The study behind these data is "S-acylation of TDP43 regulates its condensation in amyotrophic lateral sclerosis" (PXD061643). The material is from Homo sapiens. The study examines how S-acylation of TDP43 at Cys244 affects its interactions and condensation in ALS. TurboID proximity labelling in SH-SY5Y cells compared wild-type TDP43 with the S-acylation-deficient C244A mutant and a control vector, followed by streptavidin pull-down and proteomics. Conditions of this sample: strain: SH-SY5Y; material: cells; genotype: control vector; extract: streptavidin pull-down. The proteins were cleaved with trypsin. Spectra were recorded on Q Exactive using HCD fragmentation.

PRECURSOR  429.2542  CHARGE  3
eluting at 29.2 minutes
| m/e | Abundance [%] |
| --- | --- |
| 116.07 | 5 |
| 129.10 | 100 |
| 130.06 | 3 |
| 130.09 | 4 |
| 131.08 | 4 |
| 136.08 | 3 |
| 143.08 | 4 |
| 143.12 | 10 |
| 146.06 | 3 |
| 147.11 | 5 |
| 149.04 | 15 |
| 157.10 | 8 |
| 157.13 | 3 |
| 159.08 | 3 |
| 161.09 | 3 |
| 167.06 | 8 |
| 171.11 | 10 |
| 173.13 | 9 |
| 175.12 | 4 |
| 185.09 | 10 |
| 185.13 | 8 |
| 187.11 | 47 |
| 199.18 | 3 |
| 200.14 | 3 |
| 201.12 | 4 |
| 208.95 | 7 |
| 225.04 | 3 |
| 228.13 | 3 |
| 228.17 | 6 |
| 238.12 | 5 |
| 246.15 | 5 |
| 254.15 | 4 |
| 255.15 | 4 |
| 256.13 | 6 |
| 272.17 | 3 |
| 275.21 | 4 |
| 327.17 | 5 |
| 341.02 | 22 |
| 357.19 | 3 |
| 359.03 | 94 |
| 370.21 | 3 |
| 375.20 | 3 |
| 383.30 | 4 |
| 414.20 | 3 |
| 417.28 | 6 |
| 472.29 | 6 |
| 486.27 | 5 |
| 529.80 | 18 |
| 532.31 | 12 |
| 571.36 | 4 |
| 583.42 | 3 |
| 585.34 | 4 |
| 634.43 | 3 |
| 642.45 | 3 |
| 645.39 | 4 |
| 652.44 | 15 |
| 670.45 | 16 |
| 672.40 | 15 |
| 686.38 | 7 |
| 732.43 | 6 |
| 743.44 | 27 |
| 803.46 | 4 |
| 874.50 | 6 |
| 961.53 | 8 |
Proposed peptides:
1. VKPSAASIDAAKK | high, 90%
Mods: none; Chemical formula: C56H100N16O18; Monoisotopic mass: 1284.7402 Da; Precursor error: +0.5 ppm; Source protein: Streptavidin (P22629); Protein positions: 157-169; Observed mass: 1284.741 Da
Ion assignments: 147.11 (y1+) | 275.21 (y2+) | 417.28 (y4+) | 532.31 (y5+) | 645.39 (y6+) | 732.43 (y7+) | 803.46 (y8+) | 874.50 (y9+) | 961.53 (y10+) | 529.80 (y11++) | 228.17 (b2+) | 129.10 (y1-H2O+) | 130.09 (y1-NH3+)